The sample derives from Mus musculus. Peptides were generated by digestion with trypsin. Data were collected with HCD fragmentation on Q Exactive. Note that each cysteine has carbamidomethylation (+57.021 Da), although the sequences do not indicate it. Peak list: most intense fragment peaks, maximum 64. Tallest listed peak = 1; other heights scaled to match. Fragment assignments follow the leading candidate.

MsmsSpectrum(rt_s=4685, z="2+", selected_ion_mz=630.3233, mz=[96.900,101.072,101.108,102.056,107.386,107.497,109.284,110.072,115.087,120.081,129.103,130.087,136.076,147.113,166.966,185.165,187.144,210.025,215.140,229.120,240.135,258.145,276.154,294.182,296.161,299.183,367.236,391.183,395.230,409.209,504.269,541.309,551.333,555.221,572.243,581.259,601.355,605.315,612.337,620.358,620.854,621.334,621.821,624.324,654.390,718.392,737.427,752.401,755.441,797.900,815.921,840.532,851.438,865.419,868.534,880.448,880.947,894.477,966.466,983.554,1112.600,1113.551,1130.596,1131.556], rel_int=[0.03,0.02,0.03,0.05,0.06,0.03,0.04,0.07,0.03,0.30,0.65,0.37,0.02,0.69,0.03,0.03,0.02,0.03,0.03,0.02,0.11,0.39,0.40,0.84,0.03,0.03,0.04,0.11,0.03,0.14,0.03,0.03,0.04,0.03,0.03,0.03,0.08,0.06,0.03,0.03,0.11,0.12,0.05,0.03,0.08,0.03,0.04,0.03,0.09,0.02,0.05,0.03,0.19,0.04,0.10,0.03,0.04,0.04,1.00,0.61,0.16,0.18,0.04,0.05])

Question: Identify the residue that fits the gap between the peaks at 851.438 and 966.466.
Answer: A gap of 115.028 fits aspartate (D), residue mass 115.027.

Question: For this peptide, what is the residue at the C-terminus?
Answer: Lysine (K)

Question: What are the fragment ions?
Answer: 966.466 b9+; 294.182 y2+; 147.113 y1+; 129.103 y1-H2O+; 130.087 y1-NH3+; 120.081 F immonium; 851.438 b8+; 409.209 y3+; 551.333 b5+; 1130.596 y10-H2O+; 367.236 a4+; 865.419 y7+; 395.230 b4+; 101.108 K immonium; 581.259 y5+; 296.161 b3+; 101.072 Q immonium

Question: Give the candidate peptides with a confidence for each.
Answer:
* [Gln->pyro-Glu]-QALVRQGDDFK [0.99]
Probably co-isolated: AARELLTLDEK (2+, m/z 629.85): 276.154 y2+; 299.183 b3+; 391.183 y3+; 504.269 y4+; 541.309 b5+; 605.315 y5+; 654.390 b6+; 755.441 b7+; 983.554 b9+; 1112.600 b10+